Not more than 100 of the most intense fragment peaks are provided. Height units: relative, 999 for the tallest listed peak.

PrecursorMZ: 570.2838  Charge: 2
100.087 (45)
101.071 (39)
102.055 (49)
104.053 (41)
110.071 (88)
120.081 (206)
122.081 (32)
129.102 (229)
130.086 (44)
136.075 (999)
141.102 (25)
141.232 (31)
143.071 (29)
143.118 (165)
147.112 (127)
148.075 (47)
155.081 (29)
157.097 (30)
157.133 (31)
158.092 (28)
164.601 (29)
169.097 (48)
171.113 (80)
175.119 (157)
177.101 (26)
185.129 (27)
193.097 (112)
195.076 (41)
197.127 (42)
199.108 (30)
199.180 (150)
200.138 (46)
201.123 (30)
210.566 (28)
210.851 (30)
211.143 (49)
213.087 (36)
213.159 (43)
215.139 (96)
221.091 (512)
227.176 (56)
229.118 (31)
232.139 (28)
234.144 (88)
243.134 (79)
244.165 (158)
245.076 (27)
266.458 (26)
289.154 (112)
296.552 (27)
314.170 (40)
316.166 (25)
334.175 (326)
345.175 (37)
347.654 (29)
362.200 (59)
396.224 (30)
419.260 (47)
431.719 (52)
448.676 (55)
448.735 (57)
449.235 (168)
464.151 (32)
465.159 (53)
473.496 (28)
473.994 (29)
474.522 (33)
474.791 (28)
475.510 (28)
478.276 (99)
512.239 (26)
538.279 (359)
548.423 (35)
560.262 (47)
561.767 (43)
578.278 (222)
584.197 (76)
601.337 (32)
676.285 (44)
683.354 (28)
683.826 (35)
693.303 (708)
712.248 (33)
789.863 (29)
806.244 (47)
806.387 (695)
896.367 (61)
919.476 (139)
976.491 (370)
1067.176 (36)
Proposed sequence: YGLLDESQSK
Estimated confidence: 99%
Chemical formula: C49H78N12O19
Calculated monoisotopic mass: 1138.5506 Da
Error: +2.1 ppm
Explained intensity: 63%
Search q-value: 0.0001
Protein: Uncharacterized protein (AXG93_763s1150, A0A176WR50)
Observed mass: 1138.553 Da
Fragment matches: 101.071: imm(Q), 102.055: imm(E), 129.102: y1-H2O, 130.086: y1-NH3, 136.075: imm(Y), 143.118: int(GL-CO), 147.112: y1, 171.113: int(GL), 193.097: a2, 199.180: int(LL-CO), 201.123: int(LD-CO), 221.091: b2, 227.176: int(LL), 229.118: int(LD), 234.144: y2, 245.076: int(DE), 316.166: b3-H2O, 334.175: b3, 345.175: y3-NH3, 362.200: y3, 449.235: y4, 560.262: y5-H2O, 561.767: p-NH3^2+, 578.278: y5, 693.303: y6, 806.387: y7, 919.476: y8, 976.491: y9

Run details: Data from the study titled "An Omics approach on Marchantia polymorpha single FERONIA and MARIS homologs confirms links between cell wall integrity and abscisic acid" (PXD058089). Source organism: Marchantia polymorpha. Sample details: run type: fraction series; material: thallus with rhizoids; pooled conditions: Tak-1, Tak-2, Mpfer-1, Mpmri-1; extract: strong cation exchange fractionation; fraction: SCX fraction 7. Proteins were digested with trypsin. Instrument and fragmentation method: Q Exactive Plus, HCD.